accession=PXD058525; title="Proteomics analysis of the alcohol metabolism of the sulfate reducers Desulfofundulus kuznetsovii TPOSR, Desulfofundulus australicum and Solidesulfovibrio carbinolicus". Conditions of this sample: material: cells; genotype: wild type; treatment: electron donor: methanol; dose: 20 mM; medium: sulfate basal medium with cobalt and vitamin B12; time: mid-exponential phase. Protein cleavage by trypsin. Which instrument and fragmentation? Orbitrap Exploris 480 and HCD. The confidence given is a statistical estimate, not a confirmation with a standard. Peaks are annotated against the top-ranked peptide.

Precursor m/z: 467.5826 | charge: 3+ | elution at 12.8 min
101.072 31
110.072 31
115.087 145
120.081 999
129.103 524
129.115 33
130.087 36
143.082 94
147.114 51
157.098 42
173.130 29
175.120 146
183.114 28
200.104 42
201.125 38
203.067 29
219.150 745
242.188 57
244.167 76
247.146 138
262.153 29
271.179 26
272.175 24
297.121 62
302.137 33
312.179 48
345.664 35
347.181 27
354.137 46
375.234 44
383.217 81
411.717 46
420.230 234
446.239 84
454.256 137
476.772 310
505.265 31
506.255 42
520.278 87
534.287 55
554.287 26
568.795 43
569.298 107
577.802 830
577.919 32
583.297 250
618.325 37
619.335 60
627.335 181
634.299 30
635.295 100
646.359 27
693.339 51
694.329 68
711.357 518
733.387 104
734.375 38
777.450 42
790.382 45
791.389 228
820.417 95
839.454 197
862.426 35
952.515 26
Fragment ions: 175.120 -> y1 +R, 312.179 -> y2 +H, 383.217 -> y3 +A, 454.256 -> y4 +A, 583.297 -> y5 +E, 711.357 -> y6 +Q, 839.454 -> y7 +K, 420.230 -> y7++, 476.772 -> y8++ +I, 534.287 -> y9++ +D, 577.802 -> y10++ +S, 627.335 -> y11++ +V, 247.146 -> b2 +FV, 693.339 -> y6-H2O, 694.329 -> y6-NH3, 347.181 -> y6-H2O++, 411.717 -> y7-NH3++, 568.795 -> y10-H2O++, 618.325 -> y11-H2O++, 219.150 -> a2, 115.087 -> int(AA-CO), 143.082 -> int(AA), 203.067 -> int(SD), 242.188 -> int(IK), 302.137 -> int(VSD), 101.072 -> immonium Q, 110.072 -> immonium H, 120.081 -> immonium F, 129.115 -> immonium R
Likeliest peptide: FVSDIKQEAAHR 99%
Chemical formula: C61H97N19O19
Theoretical neutral mass: 1399.7208 Da
Explained intensity: 70%
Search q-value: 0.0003
Stretches of unproven order: none